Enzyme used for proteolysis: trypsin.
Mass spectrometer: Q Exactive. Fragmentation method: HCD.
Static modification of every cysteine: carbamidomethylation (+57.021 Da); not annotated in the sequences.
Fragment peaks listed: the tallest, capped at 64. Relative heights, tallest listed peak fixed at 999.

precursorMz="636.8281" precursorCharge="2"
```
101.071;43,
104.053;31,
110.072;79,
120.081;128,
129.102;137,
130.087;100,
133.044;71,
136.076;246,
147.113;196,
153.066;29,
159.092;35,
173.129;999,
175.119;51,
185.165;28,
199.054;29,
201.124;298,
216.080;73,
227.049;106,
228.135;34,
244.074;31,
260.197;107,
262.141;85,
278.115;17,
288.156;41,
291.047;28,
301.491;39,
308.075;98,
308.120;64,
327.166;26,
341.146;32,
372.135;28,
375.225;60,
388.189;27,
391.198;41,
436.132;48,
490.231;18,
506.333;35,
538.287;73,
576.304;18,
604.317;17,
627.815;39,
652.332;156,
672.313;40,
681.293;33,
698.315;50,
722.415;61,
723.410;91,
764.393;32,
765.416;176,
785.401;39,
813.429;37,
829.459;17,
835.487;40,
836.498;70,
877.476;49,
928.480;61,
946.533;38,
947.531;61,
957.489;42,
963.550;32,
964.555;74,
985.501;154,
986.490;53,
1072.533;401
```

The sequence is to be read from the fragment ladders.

For the precursor at m/z 636.8281 in charge state 2+, the neutral mass is 1271.642 Da.

y series, read from the C-terminus, starting from water plus a proton (19.018):
y1 147.113: +128.095 = K
y2 262.141: +115.028 = D
y3 375.225: +113.084 = L/I
y4 538.287: +163.062 = Y
y5 652.332: +114.045 = N
y6 765.416: +113.084 = L/I
y7 928.480: +163.064 = Y
y8 985.501: +57.021 = G
y9 1072.533: +87.032 = S
Step from the last y ion to MH+: 200.12 = a mass that would fit L/I + S, or T + V

Starting from a proton (1.007), the b series reads from the N-terminus:
b2 201.124: +200.117 = a mass that would fit L/I + S, or T + V
b3 288.156: +87.032 = S

What the steps support is [200.117 Da]SGYLNYLDK; they leave the rest open. Any L could be I.

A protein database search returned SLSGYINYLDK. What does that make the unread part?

Gap 200.117 -> SL (200.116)
Calculated mass 1271.640 Da; observed 1271.642 Da.

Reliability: very high, 99%
Fragment assignments: 173.129 a2; 1072.533 y9; 201.124 b2; 136.076 immonium Y; 147.113 y1; 765.416 y6; 652.332 y5; 985.501 y8; 129.102 y1-18; 130.087 y1-17; 262.141 y2; 538.287 y4; 928.480 y7; 375.225 y3; 391.198 YIN internal; 288.156 b3; 228.135 IN internal; 327.166 b4-18; 490.231 b5-18; 278.115 NY internal